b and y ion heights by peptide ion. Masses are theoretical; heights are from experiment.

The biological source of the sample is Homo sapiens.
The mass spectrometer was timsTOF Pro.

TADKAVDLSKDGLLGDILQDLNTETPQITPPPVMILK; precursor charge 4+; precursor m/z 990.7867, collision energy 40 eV
447.778	32	y8++
498.302	44	y9++
504.321	19	y4
667.399	100	y12++
700.443	18	y6
701.346	41	b7
714.391	28	b14++
717.923	79	y13++
797.495	31	y7
800.415	45	b16++
894.548	31	y8
901.463	15	b9
913.499	25	b18++
977.528	50	b19++
995.596	25	y9
1108.680	25	y10
1148.605	57	b22++
1236.738	21	y11
1314.174	40	b25++
1314.690	55	b13
1333.791	27	y12
1426.730	13	b27++

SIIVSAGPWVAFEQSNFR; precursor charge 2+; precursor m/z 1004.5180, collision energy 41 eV
314.207	70	b3
413.276	100	b4
500.308	8	b5
523.262	93	y4
571.345	40	b6
651.321	47	y5
780.363	83	y6
911.499	36	b9
927.432	41	y7
998.469	44	y8
1097.537	86	y9
1283.617	51	y10
1595.760	66	y14

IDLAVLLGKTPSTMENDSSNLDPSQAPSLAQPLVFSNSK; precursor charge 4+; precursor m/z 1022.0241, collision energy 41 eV
342.202	51	b3
413.239	55	b4
435.220	66	y4
510.280	100	y9++
512.308	49	b5
545.798	85	y10++
582.288	50	y5
625.392	64	b6
655.390	73	b13++
681.357	49	y6
694.383	26	y13++
720.910	53	b14++
729.901	85	y14++
738.476	52	b7
794.441	22	y7
795.497	20	b8
885.973	15	y17++
891.493	56	y8
943.482	74	b18++
986.998	43	b19++
1000.028	82	y19++
1019.552	33	y9
1024.640	32	b10
1090.589	12	y10
1158.075	52	b22++
1208.725	19	b12
1309.773	15	b13
1349.666	34	b26++
1387.758	23	y13

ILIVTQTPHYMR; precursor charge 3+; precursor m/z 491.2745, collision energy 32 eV
235.115	5	y3++
306.159	35	y2
469.223	40	y3
606.282	29	y4
703.334	100	y5
804.382	75	y6
932.441	32	y7
1033.488	59	y8

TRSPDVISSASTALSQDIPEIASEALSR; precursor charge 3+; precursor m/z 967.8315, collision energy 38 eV
446.272	59	y4
536.785	100	y10++
551.280	57	b11++
557.268	72	b5
637.323	83	b13++
656.336	26	b6
662.347	23	y6
693.865	57	b14++
714.870	68	y13++
733.384	71	y7
737.381	55	b15++
769.420	42	b7
856.452	57	b8
858.924	71	b17++
900.971	35	y17++
915.466	66	b18++
963.992	23	b19++
1023.521	55	y20++
1028.513	43	b20++
1072.563	88	y10
1085.055	34	b21++
1185.647	32	y11
1202.601	45	b12
1273.638	15	b13
1473.754	33	b15

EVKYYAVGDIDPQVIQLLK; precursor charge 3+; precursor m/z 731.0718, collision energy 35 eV
357.213	58	b3
455.737	35	b8++
469.805	100	y8++
501.340	11	y4
513.251	51	b9++
520.277	42	b4
614.424	39	y5
683.340	37	b5
713.492	35	y6
719.419	29	y13++
739.862	33	b13++
754.377	29	b6
789.396	65	b14++
836.469	16	y15++
841.551	36	y7
853.445	45	b7
910.467	28	b8
938.603	89	y8
1025.494	34	b9
1053.630	26	y9
1253.605	34	b11

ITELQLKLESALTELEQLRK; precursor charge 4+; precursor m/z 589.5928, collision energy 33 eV
303.214	43	y2
337.203	84	y5++
393.745	100	y6++
458.267	24	y7++
508.790	45	y8++
534.819	4	b9++
544.357	39	y4
585.324	37	b5
673.399	68	y5
708.888	35	y12++
786.483	26	y6
829.478	55	y14++
886.020	51	y15++
915.526	27	y7
970.533	15	b17++
1006.591	37	y17++
1016.573	23	y8
1287.727	31	y11

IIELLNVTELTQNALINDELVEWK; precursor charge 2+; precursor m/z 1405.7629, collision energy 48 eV
333.192	42	y2
462.235	100	y3
561.303	40	y4
582.386	5	b5
674.387	41	y5
795.497	25	b7
803.430	30	y6
896.545	31	b8
1025.588	11	b9
1032.500	53	y8
1138.672	26	b10
1145.584	25	y9
1258.668	37	y10
1329.705	24	y11
1367.778	22	b12
1443.748	22	y12
1665.942	4	b15

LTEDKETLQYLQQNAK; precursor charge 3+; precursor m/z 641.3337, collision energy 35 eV
351.201	98	y6++
460.251	93	y4
587.304	54	b5
588.310	57	y5
668.349	57	y11++
701.394	100	y6
716.346	84	b6
817.394	58	b7
852.926	100	b14++
854.431	45	y14++
864.457	57	y7
904.955	47	y15++
930.478	43	b8
992.516	37	y8
1058.536	50	b9
1221.600	34	b10

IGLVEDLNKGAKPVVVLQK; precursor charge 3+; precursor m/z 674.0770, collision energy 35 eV
284.197	46	b3
388.255	58	y3
455.808	68	y8++
487.324	44	y4
586.392	32	y5
627.335	52	b6
640.906	49	y12++
697.448	40	y13++
754.962	100	y14++
782.513	40	y7
819.483	48	y15++
869.017	47	y16++
925.559	57	y17++
954.070	51	y18++
1038.667	34	y10
1110.615	19	b11
1508.916	6	y14

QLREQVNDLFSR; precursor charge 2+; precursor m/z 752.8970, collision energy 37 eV
522.303	43	y4
637.330	36	y5
751.373	44	y6
754.421	100	b6
983.490	53	b8
1096.575	49	b9